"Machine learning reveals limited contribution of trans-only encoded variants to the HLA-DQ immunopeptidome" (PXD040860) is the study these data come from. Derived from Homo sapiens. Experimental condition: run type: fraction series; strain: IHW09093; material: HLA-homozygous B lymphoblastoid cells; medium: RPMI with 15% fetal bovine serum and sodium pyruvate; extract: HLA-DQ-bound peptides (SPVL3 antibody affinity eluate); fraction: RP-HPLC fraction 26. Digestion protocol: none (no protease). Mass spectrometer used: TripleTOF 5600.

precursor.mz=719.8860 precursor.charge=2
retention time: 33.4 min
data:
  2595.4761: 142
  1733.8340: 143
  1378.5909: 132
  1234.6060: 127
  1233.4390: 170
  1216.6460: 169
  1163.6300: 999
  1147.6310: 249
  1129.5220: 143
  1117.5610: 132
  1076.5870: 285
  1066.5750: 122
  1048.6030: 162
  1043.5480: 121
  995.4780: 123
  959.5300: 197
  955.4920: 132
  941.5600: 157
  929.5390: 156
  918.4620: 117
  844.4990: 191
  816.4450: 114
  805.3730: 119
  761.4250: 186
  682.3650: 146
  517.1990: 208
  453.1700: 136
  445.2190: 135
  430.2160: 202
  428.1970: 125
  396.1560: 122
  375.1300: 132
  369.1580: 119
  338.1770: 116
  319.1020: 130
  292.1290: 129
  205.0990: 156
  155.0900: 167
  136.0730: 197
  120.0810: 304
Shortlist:
1. FQPSRSIIFASW 90%
PTMs: none
Monoisotopic mass: 1437.7405 Da
Bond coverage: 7 of 11
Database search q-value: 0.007
Protein: Transferrin receptor protein 1 (TFRC, P02786)
Position in protein: 442-453
Taxon: Homo sapiens
Precursor neutral mass: 1437.757 Da
Explained peaks: 120.0810 -> imm F, 205.0990 -> y1, 292.1290 -> y2, 816.4450 -> b7, 929.5390 -> b8, 1048.6030 -> a9, 1066.5750 -> y9, 1076.5870 -> b9, 1147.6310 -> b10, 1163.6300 -> y10, 1216.6460 -> b11-H2O